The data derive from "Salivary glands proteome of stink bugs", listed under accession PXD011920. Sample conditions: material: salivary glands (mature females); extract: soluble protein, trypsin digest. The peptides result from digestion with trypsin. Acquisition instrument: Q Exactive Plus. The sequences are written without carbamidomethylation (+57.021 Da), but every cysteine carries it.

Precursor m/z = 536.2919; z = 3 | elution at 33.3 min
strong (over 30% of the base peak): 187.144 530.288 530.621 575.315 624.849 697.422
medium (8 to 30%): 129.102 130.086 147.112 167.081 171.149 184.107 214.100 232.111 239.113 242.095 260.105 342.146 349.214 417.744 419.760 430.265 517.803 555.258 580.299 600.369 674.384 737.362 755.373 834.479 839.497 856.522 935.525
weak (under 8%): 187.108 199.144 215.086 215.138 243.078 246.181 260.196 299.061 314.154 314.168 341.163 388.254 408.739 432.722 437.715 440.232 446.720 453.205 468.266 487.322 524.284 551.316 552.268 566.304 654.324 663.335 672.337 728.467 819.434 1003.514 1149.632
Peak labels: [(147.112, "y1 +K"), (246.181, "y2 +V"), (430.265, "y4 +PS"), (600.369, "y6 +GL"), (697.422, "y7 +P"), (349.214, "y7^2+"), (834.479, "y8 +H"), (417.744, "y8^2+"), (935.525, "y9 +T"), (468.266, "y9^2+"), (517.803, "y10^2+ +V"), (1149.632, "y11 +D"), (575.315, "y11^2+"), (624.849, "y12^2+ +V"), (674.384, "y13^2+ +V"), (260.105, "b2 +QM"), (672.337, "b6"), (129.102, "y1-18"), (130.086, "y1-17"), (408.739, "y8-18^2+"), (566.304, "y11-18^2+"), (242.095, "b2-18"), (243.078, "b2-17"), (341.163, "b3-18"), (342.146, "b3-17"), (440.232, "b4-18"), (555.258, "b5-18"), (654.324, "b6-18"), (755.373, "b7-18"), (446.720, "b8-18^2+"), (580.299, "b11-18^2+"), (232.111, "a2"), (530.288, "parent-18^3+"), (171.149, "internal-VV-28"), (187.108, "internal-SV"), (199.144, "internal-VV"), (239.113, "internal-TH"), (314.168, "internal-VVD"), (453.205, "internal-DVTH"), (551.316, "internal-PGLPSV"), (530.621, "parent-18^3+ isotope")]
Potential peptides:
1. QMVVDVTHPGLPSVK 99%
PTMs: none
Calculated mass: 1605.8549 Da
Mass error: -0.6 ppm
Matched intensity: 74%
Bond coverage: 11 of 14
Observed mass: 1605.854 Da